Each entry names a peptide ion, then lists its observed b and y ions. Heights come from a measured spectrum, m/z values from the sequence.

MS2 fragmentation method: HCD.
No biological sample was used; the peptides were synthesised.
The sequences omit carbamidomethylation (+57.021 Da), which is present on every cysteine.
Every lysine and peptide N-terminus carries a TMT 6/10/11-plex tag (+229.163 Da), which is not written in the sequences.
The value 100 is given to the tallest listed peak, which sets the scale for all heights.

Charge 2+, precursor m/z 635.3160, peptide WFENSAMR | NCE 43
175.119 [100%](y1)  306.159 [15%](y2)  377.197 [10%](y3)  416.250 [42%](b1)  464.229 [10%](y4)  563.318 [28%](b2)
578.271 [28%](y5)  692.361 [33%](b3)  707.314 [9%](y6)  806.403 [25%](b4)  854.383 [21%](y7)  893.435 [21%](b5)
964.473 [9%](b6)

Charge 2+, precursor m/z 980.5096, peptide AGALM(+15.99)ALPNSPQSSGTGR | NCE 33
175.119 [12%](y1)  232.140 [9%](y2)  301.207 [43%](b1)  333.188 [3%](y3)  358.229 [21%](b2)  390.210 [14%](y4)
429.266 [72%](b3)  477.242 [11%](y5)  542.350 [64%](b4)  544.260 [3%](y11 2+)  564.274 [9%](y6)  689.385 [22%](b5)
692.332 [2%](y7)  760.422 [35%](b6)  789.385 [26%](y8)  873.507 [57%](b7)  876.417 [11%](y9)  990.460 [5%](y10)
1084.602 [4%](b9)  1087.513 [100%](y11)  1171.634 [4%](b10)  1200.597 [17%](y12)  1271.634 [16%](y13)  1418.669 [3%](y14)
1531.753 [2%](y15)  1659.812 [1%](y17)

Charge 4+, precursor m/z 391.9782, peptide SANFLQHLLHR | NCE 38
175.119 [63%](y1)  312.178 [40%](y2)  317.202 [95%](b1)  338.206 [22%](y5 2+)  388.239 [100%](b2)  393.224 [22%](y9 3+)
425.262 [59%](y3)  458.777 [5%](y7 2+)  502.282 [68%](b3)  538.346 [73%](y4)  649.351 [8%](b4)  675.405 [28%](y5)
803.464 [4%](y6)

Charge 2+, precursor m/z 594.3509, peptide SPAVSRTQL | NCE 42
132.102 [5%](y1)  260.160 [7%](y2)  317.202 [100%](b1)  361.208 [5%](y3)  414.255 [25%](b2)  436.253 [2%](y8 2+)
464.774 [6%](b7 2+)  485.292 [62%](b3)  517.309 [5%](y4)  528.804 [15%](b8 2+)  584.361 [57%](b4)  604.341 [8%](y5)
671.393 [16%](b5)  703.410 [7%](y6)  774.447 [9%](y7)  871.500 [54%](y8)  928.541 [2%](b7)

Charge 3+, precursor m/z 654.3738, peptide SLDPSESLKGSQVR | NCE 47
175.119 [40%](y1)  274.187 [6%](y2)  317.202 [45%](b1)  402.246 [3%](y3)  430.286 [20%](b2)  452.282 [1%](y6 2+)
489.278 [5%](y4)  508.824 [1%](y7 2+)  545.313 [100%](b3)  552.340 [5%](y8 2+)  642.366 [3%](b4)  660.378 [1%](y10 2+)
708.411 [2%](b9 2+)  708.904 [10%](y11 2+)  729.398 [7%](b5)  858.441 [4%](b6)  903.557 [2%](y6)  945.473 [4%](b7)
1103.673 [2%](y8)  1232.716 [1%](y9)  1416.801 [2%](y11)

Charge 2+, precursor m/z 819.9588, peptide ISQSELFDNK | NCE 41
343.254 [78%](b1)  376.276 [42%](y1)  430.286 [49%](b2)  490.319 [100%](y2)  558.345 [40%](b3)  605.346 [24%](y3)
645.377 [32%](b4)  752.414 [21%](y4)  774.419 [69%](b5)  865.498 [12%](y5)  887.504 [22%](b6)  994.541 [4%](y6)
1034.572 [6%](b7)  1081.573 [7%](y7)  1149.599 [13%](b8)  1209.631 [2%](y8)  1263.642 [2%](b9)  1296.663 [6%](y9)

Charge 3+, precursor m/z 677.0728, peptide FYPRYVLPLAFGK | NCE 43
290.686 [3%](y3 2+)  376.276 [39%](y1)  377.239 [52%](b1)  397.232 [67%](b4 2+)  431.273 [3%](y6 2+)  433.297 [100%](y2)
478.763 [21%](b5 2+)  528.297 [31%](b6 2+)  540.302 [69%](b2)  580.366 [76%](y3)  584.839 [23%](b7 2+)  633.366 [33%](b8 2+)
637.355 [4%](b3)  651.403 [73%](y4)  689.908 [25%](b9 2+)  725.426 [15%](b10 2+)  745.458 [8%](y11 2+)  764.487 [25%](y5)
793.456 [5%](b4)  798.961 [3%](b11 2+)  826.990 [8%](y12 2+)  861.540 [55%](y6)  956.519 [2%](b5)  974.624 [8%](y7)
1055.588 [7%](b6)  1073.692 [3%](y8)  1168.672 [6%](b7)  1378.808 [2%](b9)  1449.846 [2%](b10)

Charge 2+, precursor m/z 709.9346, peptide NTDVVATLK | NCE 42
344.213 [20%](b1)  376.276 [42%](y1)  445.261 [7%](b2)  489.360 [15%](y2)  560.288 [100%](b3)  590.407 [16%](y3)
659.356 [40%](b4)  661.445 [18%](y4)  758.425 [25%](b5)  760.513 [9%](y5)  829.462 [15%](b6)  859.581 [6%](y6)
930.509 [5%](b7)  974.608 [2%](y7)  1043.593 [2%](b8)  1075.656 [2%](y8)

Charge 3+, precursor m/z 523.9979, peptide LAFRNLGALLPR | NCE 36
175.119 [39%](y1)  272.172 [31%](y2)  343.254 [14%](b1)  359.234 [37%](b4 2+)  385.256 [16%](y3)  414.291 [32%](b2)
416.256 [15%](b5 2+)  472.798 [4%](b6 2+)  498.340 [27%](y4)  501.308 [10%](b7 2+)  505.317 [5%](y9 2+)  536.827 [55%](b8 2+)
561.360 [23%](b3)  569.377 [22%](y5)  578.851 [6%](y10 2+)  593.369 [100%](b9 2+)  614.370 [24%](y11 2+)  626.398 [83%](y6)
649.911 [64%](b10 2+)  698.437 [14%](b11 2+)  717.461 [2%](b4)  739.482 [23%](y7)  853.525 [33%](y8)  1001.609 [2%](b7)
1072.646 [8%](b8)  1185.731 [11%](b9)  1298.815 [2%](b10)

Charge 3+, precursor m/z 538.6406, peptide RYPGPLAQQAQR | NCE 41
175.119 [89%](y1)  193.639 [44%](b1 2+)  275.171 [9%](b2 2+)  303.178 [12%](y2)  323.697 [5%](b3 2+)  352.208 [34%](b4 2+)
374.215 [26%](y3)  386.271 [17%](b1)  400.734 [50%](b5 2+)  456.257 [5%](y8 2+)  457.276 [49%](b6 2+)  492.795 [54%](b7 2+)
502.273 [34%](y4)  549.335 [7%](b2)  556.824 [66%](b8 2+)  614.825 [3%](y11 2+)  620.854 [40%](b9 2+)  630.332 [46%](y5)
656.372 [9%](b10 2+)  701.369 [100%](y6)  703.409 [21%](b4)  800.462 [3%](b5)  814.453 [43%](y7)  911.506 [25%](y8)
913.546 [8%](b6)  968.527 [24%](y9)  984.583 [11%](b7)  1065.580 [27%](y10)  1112.641 [8%](b8)  1228.643 [7%](y11)

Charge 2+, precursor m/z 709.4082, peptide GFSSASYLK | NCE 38
287.192 [53%](b1)  376.276 [100%](y1)  434.260 [38%](b2)  489.360 [46%](y2)  521.292 [29%](b3)  608.324 [41%](b4)
652.423 [28%](y3)  679.361 [40%](b5)  739.455 [31%](y4)  766.393 [60%](b6)  810.492 [17%](y5)  897.524 [14%](y6)
929.457 [34%](b7)  984.556 [16%](y7)  1042.541 [19%](b8)  1131.625 [5%](y8)

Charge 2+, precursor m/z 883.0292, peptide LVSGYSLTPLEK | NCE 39
343.254 [90%](b1)  376.276 [54%](y1)  442.323 [50%](b2)  505.318 [25%](y2)  529.355 [23%](b3)  586.376 [23%](b4)
618.402 [5%](y3)  715.455 [100%](y4)  749.440 [24%](b5)  816.503 [21%](y5)  836.472 [32%](b6)  929.587 [7%](y6)
949.556 [17%](b7)  1016.619 [10%](y7)  1050.603 [23%](b8)  1179.682 [3%](y8)  1236.704 [5%](y9)  1260.740 [2%](b10)
1323.736 [11%](y10)  1389.783 [3%](b11)  1422.804 [6%](y11)

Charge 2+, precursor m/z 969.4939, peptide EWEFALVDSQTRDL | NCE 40
247.129 [3%](y2)  359.213 [87%](b1)  403.230 [6%](y3)  504.278 [8%](y4)  545.292 [28%](b2)  632.336 [4%](y5)
674.335 [59%](b3)  719.368 [100%](y6)  821.403 [40%](b4)  834.395 [10%](y7)  892.440 [59%](b5)  933.464 [6%](y8)
1005.524 [33%](b6)  1046.548 [8%](y9)  1104.593 [8%](b7)  1117.585 [7%](y10)  1219.620 [12%](b8)  1264.653 [8%](y11)
1579.775 [4%](y13)

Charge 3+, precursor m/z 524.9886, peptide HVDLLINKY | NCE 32
182.081 [3%](y1)  291.166 [37%](b3 2+)  347.708 [46%](b4 2+)  367.229 [8%](b1)  404.250 [12%](b5 2+)  466.298 [5%](b2)
539.339 [26%](y2)  581.324 [61%](b3)  653.382 [100%](y3)  694.409 [90%](b4)  696.442 [3%](b8 2+)  766.466 [45%](y4)
807.493 [66%](b5)  879.550 [5%](y5)  920.577 [3%](b6)